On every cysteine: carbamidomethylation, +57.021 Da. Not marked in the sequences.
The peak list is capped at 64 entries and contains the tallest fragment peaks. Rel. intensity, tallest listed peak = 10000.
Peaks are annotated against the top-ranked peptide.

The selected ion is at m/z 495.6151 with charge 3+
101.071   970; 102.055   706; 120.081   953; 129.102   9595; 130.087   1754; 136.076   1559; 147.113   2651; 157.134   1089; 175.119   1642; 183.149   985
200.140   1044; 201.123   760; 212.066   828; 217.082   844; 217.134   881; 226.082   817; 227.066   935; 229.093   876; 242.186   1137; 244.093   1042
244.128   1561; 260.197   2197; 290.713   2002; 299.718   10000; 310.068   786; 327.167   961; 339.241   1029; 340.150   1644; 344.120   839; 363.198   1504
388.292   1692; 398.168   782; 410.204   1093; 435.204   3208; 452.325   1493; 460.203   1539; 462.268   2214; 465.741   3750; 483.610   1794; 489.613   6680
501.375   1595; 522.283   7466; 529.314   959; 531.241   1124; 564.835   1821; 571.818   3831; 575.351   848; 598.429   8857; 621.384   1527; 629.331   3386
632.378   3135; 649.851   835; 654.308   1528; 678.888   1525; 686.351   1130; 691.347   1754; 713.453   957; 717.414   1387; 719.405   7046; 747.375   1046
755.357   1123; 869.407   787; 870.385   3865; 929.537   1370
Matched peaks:
- y1+ +K, 147.11
- y2+ +L, 260.20
- y3+ +K, 388.29
- y4+ +L, 501.38
- y5+ +P, 598.43
- y5++, 299.72
- y6+ +D, 713.45
- y8+ +DT, 929.54
- y9++ +K, 529.31
- y10++ +A, 564.84
- y11++ +L, 621.38
- y12++ +D, 678.89
- b2+ +QD, 244.09
- y1-H2O+, 129.10
- y1-NH3+, 130.09
- y2-H2O+, 242.19
- b2-H2O+, 226.08
- b2-NH3+, 227.07
- b3-NH3+, 340.15
- b4-H2O+, 410.20
- b6-NH3+, 654.31
- b6-H2O++, 327.17
- b7-NH3+, 755.36
- b8-H2O+, 869.41
- b8-NH3+, 870.39
- b8-H2O++, 435.20
- a1+, 101.07
- prec-H2O+++, 489.61
- internal AK, 200.14
- internal DT, 217.08
- internal KD, 244.13
- internal PLK, 339.24
- internal PLKL, 452.33
- internal KDTD, 460.20
Candidate sequences:
* QDLAKDTDPLKLK, probability 99%
Modifications: none | Formula: C65H113N17O22 | Monoisotopic mass: 1483.8246 Da | Precursor error: -0.8 ppm | Protein: Cyclin-G-associated kinase (GAK, O14976) | Location: 1207-1219 | Observed mass: 1483.823 Da

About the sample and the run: The sample was sourced from Homo sapiens. Sample details: material: cultured breast cancer cells. Protein cleavage by trypsin. Fragmentation was carried out by HCD.